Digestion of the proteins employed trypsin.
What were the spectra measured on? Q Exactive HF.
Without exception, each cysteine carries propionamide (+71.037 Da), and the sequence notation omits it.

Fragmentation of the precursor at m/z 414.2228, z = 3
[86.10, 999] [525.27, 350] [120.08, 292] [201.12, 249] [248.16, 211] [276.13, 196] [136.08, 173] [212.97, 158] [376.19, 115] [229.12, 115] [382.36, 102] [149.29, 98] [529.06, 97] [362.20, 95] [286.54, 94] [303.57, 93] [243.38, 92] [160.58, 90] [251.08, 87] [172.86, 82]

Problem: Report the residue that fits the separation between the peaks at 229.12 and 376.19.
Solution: Gap of 147.07 observed, consistent with residue mass 147.07 for phenylalanine (F).

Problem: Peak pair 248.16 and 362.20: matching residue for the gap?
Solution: The peaks are 114.04 apart, matching asparagine (N) with residue mass 114.04.

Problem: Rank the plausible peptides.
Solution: DLFQVIYNTK
Reliability: 0.98

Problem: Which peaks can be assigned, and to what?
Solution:
mz,ion
248.16,y2 +TK
362.20,y3 +N
525.27,y4 +Y
229.12,b2 +DL
376.19,b3 +F
201.12,a2
276.13,int(FQ)
86.10,immonium L/I
120.08,immonium F
136.08,immonium Y

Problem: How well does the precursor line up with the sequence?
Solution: The calculated m/z is 414.2239, so the error is -2.7 ppm.

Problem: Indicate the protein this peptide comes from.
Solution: DAB adaptor protein 2 (DAB2, F1N371), residues 164 to 173.

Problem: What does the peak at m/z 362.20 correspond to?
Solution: m/z 362.20 represents y3, namely the last 3 residues (NTK), charge 1+.